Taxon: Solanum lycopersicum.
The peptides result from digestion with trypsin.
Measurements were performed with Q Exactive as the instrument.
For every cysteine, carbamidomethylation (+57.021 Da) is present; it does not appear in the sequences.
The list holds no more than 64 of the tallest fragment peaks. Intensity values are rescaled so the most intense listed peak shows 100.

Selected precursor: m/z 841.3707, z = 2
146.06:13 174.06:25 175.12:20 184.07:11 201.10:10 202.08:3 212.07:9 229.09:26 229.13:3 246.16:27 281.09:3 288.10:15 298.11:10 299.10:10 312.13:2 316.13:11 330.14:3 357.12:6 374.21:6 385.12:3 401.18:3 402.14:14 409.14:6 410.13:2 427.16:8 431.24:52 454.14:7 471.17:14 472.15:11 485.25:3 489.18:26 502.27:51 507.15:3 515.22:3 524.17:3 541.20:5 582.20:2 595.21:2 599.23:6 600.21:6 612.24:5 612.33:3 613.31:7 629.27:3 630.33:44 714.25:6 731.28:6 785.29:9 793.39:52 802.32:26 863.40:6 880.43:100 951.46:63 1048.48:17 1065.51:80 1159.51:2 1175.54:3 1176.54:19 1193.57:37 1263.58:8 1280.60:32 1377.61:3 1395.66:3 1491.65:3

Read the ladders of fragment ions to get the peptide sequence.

For the precursor at m/z 841.3707 in charge state 2+, the neutral mass is 1680.727 Da.

y series, C-terminal end first, starting from the mass of water plus a proton (19.018):
y1 175.12: +156.10 = R
y2 246.16: +71.04 = A
y3 374.21: +128.05 = Q
y4 431.24: +57.03 = G
y5 502.27: +71.03 = A
y6 630.33: +128.06 = Q
y7 793.39: +163.06 = Y
y8 880.43: +87.04 = S
y9 951.46: +71.03 = A
y10 1065.51: +114.05 = N
y11 1193.57: +128.06 = Q
y12 1280.60: +87.03 = S
Subtract the last y ion from the whole peptide (MH+): 401.13 = a gap (residues unknown)

b ladder as read from the N-terminus, with a proton (1.007) as the base:
b1 174.06: +173.05 = M with the terminal +42.01
b2 288.10: +114.04 = N
b3 402.14: +114.04 = N
b4 489.18: +87.04 = S
b6 731.28: +242.10 = a gap (could be N + Q, in either order)
b7 802.32: +71.04 = A

Peptide: (ac)-MNNSQNASYQAGQAR | calculated mass: 1680.727 Da.

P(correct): 0.99
Matched peaks: a1 (146.06) | b1 (174.06) | y1 (175.12) | internal-NS-H2O (184.07) | internal-NN-CO (201.10) | internal-NS (202.08) | internal-NN (229.09) | y2-NH3 (229.13) | y2 (246.16) | b2 (288.10) | internal-NNS-H2O (298.11) | internal-NSQ-H2O (312.13) | internal-NNS (316.13) | internal-NSQ (330.14) | y3 (374.21) | b3-NH3 (385.12) | internal-SQNA (401.18) | b3 (402.14) | y4 (431.24) | b4-H2O (471.17) | b4-NH3 (472.15) | y5-NH3 (485.25) | b4 (489.18) | y5 (502.27) | b5-H2O (599.23) | b5-NH3 (600.21) | y6-NH3 (613.31) | y6 (630.33) | b6-NH3 (714.25) | b6 (731.28) | b7-NH3 (785.29) | y7 (793.39) | b7 (802.32) | y8-NH3 (863.40) | y8 (880.43) | y9 (951.46) | y10-NH3 (1048.48) | y10 (1065.51) | y11-NH3 (1176.54) | y11 (1193.57) | y12 (1280.60) | y13-NH3 (1377.61) | y14-NH3 (1491.65)